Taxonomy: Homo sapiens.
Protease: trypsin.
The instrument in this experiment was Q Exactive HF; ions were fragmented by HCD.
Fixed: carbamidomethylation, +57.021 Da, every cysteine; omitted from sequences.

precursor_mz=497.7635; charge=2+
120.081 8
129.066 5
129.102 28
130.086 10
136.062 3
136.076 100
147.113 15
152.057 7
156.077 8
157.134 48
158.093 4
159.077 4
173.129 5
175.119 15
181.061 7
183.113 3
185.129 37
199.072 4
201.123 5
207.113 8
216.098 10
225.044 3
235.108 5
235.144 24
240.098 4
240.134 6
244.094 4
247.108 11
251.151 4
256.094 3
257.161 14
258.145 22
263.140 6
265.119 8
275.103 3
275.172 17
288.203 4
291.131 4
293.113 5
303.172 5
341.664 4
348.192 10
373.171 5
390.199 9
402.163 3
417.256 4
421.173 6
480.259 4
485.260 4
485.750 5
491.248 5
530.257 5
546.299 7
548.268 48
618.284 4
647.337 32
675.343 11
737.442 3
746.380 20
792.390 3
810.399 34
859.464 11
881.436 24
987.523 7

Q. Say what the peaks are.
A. 129.102 -> y1-H2O | 130.086 -> y1-NH3 | 136.076 -> Imm-Y | 147.113 -> y1 | 157.134 -> a2 | 159.077 -> internal GT | 185.129 -> b2 | 207.113 -> internal AY-CO | 216.098 -> internal DQ-CO | 235.108 -> internal AY | 235.144 -> internal YV-CO | 244.094 -> internal DQ | 257.161 -> y2-H2O | 258.145 -> y2-NH3 | 263.140 -> internal YV | 275.172 -> y2 | 348.192 -> b3 | 373.171 -> y3-NH3 | 390.199 -> y3 | 402.163 -> internal GTDQ | 491.248 -> y4 | 530.257 -> y5-H2O | 548.268 -> y5 | 647.337 -> y6 | 792.390 -> y7-H2O | 810.399 -> y7 | 881.436 -> y8

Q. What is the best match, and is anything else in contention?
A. IAYVGTDQK
Conf.: 0.99

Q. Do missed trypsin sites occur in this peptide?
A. No missed sites.

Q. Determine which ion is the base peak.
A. m/z 136.076 = Imm-Y; the immonium ion of tyrosine.